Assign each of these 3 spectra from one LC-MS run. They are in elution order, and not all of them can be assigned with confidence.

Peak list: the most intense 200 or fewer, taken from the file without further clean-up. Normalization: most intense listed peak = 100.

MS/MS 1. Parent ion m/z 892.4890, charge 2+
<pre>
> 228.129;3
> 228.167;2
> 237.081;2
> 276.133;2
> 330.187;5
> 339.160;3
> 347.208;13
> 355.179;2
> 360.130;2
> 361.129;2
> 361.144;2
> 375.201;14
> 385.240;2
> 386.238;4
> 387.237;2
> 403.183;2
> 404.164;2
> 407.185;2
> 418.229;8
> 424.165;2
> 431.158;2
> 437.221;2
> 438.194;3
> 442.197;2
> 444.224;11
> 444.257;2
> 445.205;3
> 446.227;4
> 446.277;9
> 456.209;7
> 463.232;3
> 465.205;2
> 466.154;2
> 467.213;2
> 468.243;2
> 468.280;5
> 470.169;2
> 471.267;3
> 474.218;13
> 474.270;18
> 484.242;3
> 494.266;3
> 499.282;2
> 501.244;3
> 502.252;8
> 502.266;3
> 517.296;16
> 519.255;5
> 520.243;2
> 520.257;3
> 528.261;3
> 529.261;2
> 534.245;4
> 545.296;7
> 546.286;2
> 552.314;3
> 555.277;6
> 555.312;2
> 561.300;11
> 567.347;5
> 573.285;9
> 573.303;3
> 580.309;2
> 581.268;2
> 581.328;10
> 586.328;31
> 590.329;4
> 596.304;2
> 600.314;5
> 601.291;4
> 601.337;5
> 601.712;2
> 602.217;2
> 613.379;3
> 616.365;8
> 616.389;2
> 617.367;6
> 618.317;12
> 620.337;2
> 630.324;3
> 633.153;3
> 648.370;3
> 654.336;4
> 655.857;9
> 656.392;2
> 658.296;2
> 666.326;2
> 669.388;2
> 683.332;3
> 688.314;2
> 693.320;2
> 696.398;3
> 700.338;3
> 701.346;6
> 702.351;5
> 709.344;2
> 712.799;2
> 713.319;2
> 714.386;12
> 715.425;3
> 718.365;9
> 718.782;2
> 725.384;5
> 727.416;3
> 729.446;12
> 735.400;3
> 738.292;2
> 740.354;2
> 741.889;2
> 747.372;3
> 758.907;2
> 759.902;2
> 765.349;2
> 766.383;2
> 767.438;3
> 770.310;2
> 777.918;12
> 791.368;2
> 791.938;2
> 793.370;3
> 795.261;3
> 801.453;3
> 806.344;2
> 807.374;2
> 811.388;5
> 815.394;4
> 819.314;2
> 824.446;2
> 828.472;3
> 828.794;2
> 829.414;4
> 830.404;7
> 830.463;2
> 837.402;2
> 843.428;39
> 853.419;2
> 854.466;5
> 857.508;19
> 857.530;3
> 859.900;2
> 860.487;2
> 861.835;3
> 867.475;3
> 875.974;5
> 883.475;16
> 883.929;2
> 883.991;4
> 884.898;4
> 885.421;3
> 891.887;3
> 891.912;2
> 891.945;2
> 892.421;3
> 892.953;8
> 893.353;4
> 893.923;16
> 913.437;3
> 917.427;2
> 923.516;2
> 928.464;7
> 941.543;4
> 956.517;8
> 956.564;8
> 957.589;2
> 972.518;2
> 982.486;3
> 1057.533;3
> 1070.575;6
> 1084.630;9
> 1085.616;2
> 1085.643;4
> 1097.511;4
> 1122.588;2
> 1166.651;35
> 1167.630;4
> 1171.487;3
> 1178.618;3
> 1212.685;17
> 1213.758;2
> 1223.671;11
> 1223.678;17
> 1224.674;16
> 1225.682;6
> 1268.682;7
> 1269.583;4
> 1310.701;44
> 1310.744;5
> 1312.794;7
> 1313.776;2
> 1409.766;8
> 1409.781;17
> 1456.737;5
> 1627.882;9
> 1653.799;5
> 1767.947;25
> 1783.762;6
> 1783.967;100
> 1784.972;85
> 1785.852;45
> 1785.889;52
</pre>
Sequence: GVAFVSGPLIEQPGAVSR (confidence 99%)
PTMs: none | Stretches of unproven order: G1-V2, A3-F4, P8-L9, P13-R18
Identified fragments: 586.33 (y6), 714.39 (y7), 843.43 (y8), 956.52 (y9), 1166.65 (y11), 1223.67 (y12), 1310.70 (y13), 655.86 (y13^2), 1409.78 (y14), 1627.88 (y16), 375.20 (b4), 474.27 (b5), 561.30 (b6), 618.32 (b7), 828.47 (b9), 941.54 (b10), 1070.58 (b11), 471.27 (y5-H2O), 600.31 (b7-H2O), 347.21 (a4), 446.28 (a5), 590.33 (a7), 883.48 (precursor-H2O^2), 1783.97 (precursor), 468.24 (internal-IEQP), 581.33 (internal-PLIEQ), 1224.67 (y12+i), 1225.68 (y12+2i), 1784.97 (precursor+i)
Likely interfering peptide: LGSSEVQQVQLVVDGVK, charge 2, m/z 892.99; its peaks: 418.23 (y4), 474.22 (b5), 517.30 (y5), 573.29 (b6), 616.37 (y6), 701.35 (b7), 729.45 (y7), 857.51 (y8), 1084.63 (y10), 1212.69 (y11), 1268.68 (b12)

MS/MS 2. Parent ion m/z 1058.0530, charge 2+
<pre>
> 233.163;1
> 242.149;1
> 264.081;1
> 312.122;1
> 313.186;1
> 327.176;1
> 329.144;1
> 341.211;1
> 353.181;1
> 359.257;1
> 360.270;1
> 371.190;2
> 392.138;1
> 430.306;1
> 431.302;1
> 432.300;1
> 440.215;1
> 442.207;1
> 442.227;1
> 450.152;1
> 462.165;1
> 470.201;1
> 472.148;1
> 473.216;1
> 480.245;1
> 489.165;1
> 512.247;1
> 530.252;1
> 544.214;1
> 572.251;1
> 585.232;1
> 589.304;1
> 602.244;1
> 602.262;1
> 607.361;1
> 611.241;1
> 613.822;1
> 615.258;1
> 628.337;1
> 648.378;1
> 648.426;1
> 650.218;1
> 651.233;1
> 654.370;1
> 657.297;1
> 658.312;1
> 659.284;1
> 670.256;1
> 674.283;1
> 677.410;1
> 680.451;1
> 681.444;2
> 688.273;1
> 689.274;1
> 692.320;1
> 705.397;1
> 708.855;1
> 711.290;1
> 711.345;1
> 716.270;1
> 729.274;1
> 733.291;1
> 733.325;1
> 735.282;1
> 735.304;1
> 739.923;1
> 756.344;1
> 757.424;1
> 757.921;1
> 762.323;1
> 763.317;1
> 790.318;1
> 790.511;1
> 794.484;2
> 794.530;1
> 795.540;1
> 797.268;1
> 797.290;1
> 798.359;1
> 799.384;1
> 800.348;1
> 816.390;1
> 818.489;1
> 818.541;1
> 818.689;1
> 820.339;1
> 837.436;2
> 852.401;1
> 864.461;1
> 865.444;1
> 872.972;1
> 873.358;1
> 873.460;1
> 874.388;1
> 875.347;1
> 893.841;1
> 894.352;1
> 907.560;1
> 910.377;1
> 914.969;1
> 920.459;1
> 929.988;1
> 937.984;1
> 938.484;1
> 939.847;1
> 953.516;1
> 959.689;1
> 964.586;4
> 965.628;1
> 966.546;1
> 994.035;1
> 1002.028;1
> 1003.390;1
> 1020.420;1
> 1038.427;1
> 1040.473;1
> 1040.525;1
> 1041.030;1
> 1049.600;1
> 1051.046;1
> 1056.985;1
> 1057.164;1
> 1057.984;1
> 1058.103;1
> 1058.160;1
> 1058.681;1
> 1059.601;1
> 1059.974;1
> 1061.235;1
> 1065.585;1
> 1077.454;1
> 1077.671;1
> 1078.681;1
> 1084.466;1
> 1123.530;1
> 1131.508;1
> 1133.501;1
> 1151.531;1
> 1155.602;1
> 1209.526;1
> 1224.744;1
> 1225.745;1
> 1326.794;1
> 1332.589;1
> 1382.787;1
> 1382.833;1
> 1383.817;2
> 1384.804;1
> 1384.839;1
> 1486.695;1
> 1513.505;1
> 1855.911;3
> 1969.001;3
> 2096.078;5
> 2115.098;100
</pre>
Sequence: LQEAC[+57.0215]MGTFIGLNHLAVIK (confidence 90%)
PTMs: carbamidomethylation on C5 | Stretches of unproven order: L1-Q2, H14-L15, A16-V17
Identified fragments: 430.31 (y4), 680.45 (y6), 794.48 (y7), 907.56 (y8), 964.59 (y9), 1077.67 (y10), 1224.74 (y11), 757.42 (y14^2), 837.44 (y15^2), 242.15 (b2), 371.19 (b3), 442.23 (b4), 602.26 (b5), 733.29 (b6), 790.32 (b7), 1038.43 (b9), 1855.91 (b17), 1969.00 (b18), 353.18 (b3-H2O), 585.23 (b5-NH3), 716.27 (b6-NH3), 873.36 (b8-H2O), 1020.42 (b9-H2O), 1133.50 (b10-H2O), 762.32 (a7), 2115.10 (precursor), 757.92 (y14^2+i), 1078.68 (y10+i)

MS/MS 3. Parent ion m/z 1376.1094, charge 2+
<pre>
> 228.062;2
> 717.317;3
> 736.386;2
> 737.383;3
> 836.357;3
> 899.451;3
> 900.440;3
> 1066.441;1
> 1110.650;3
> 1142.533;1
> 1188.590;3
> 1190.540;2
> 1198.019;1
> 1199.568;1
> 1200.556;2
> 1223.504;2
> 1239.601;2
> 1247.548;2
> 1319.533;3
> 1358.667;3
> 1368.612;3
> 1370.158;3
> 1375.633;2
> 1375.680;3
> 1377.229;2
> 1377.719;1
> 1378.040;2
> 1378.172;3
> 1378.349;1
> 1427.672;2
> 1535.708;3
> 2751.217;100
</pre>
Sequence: VC[+57.0215]VQTEGDC[+57.0215]YINIGENYGGTSSVTK (confidence 60%)
Identified fragments: 736.39 (y8), 899.45 (y9), 1142.53 (y11), 1199.57 (y12), 717.32 (b6), 2751.22 (precursor)

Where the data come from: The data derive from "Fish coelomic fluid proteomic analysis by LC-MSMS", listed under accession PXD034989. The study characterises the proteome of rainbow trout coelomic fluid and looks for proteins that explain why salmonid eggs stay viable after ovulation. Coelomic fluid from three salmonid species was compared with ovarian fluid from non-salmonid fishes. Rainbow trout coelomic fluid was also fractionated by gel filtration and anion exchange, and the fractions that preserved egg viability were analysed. The protease here was trypsin. MS instrument: timsTOF Pro.